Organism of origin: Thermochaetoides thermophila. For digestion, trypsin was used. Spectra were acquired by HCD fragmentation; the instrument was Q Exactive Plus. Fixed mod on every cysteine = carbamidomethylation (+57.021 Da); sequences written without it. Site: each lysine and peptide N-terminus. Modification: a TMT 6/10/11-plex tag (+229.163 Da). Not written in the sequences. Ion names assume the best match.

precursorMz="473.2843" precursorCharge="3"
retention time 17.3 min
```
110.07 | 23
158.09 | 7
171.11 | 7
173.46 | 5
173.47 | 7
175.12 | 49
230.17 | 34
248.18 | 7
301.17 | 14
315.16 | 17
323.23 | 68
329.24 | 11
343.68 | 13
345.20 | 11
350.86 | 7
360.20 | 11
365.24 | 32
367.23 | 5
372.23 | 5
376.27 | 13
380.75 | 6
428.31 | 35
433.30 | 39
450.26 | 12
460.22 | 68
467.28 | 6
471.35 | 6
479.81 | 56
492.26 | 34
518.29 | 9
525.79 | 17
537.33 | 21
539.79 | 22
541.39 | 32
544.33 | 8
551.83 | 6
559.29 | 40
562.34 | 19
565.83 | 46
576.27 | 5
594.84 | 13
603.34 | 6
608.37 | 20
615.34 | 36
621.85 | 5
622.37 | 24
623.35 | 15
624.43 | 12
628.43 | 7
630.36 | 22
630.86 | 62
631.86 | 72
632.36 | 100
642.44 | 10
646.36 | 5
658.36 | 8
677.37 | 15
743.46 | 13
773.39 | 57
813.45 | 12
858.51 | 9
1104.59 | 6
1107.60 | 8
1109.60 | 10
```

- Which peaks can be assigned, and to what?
  175.12 (y1) | 323.23 (y3 2+) | 380.75 (y4 2+) | 479.81 (y6 2+) | 537.33 (y7 2+) | 345.20 (b1) | 460.22 (b2) | 559.29 (b3) | 658.36 (b4) | 773.39 (b5) | 565.83 (b6 2+) | 622.37 (b7 2+) | 158.09 (y1-NH3) | 628.43 (y3-NH3) | 743.46 (y4-NH3) | 372.23 (y4-NH3 2+) | 630.36 (a4) | 467.28 (prec-H2O 3+) | 230.17 (tag ion)

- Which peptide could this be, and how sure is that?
  #1 DDVVDKLR, very high

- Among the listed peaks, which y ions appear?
  y1, y3, y4, y6 and y7.